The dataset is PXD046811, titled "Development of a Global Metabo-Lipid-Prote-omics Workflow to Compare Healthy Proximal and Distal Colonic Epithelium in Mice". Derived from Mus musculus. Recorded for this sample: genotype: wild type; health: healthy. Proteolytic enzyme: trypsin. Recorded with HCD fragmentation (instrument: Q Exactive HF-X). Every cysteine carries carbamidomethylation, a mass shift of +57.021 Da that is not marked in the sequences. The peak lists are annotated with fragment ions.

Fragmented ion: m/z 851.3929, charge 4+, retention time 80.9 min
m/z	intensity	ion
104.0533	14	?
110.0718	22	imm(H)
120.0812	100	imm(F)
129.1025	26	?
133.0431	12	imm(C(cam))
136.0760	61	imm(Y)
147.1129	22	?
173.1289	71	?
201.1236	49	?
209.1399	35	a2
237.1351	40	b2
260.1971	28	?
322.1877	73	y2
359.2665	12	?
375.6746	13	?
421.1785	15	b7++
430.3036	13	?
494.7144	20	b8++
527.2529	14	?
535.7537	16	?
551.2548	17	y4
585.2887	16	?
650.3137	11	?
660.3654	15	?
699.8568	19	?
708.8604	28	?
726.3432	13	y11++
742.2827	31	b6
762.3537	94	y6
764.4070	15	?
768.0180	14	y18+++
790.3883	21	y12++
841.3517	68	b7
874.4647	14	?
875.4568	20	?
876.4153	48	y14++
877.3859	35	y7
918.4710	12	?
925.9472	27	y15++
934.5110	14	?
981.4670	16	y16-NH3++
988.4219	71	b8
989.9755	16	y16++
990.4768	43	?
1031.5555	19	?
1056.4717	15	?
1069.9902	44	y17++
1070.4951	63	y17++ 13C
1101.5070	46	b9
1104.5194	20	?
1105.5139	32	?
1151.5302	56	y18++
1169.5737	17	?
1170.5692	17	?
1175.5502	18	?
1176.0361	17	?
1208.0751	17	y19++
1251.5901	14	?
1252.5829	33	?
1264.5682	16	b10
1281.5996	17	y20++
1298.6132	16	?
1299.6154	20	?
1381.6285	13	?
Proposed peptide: HVTEDCVFIYCQVGDKPYWKDPNNDFR
Reliability: confident
Modified residues: only the fixed ones | Elemental formula: C152H216N40O46S2 | Calculated monoisotopic mass: 3401.5234 Da | Precursor error: +5.6 ppm | Matched intensity: 60% | Taxon: Mus musculus | Neutral mass: 3401.542 Da
Likely interfering peptide: SIVNNGHSFNVEFDDSQDNAVLK [z=3] - y1 147.1129, b2 201.1236, y2 260.1971, y3 359.2665, y4 430.3036, y8 874.4647, y10 1104.5194, b11 1169.5737, y11 1251.5901, b12 1298.6132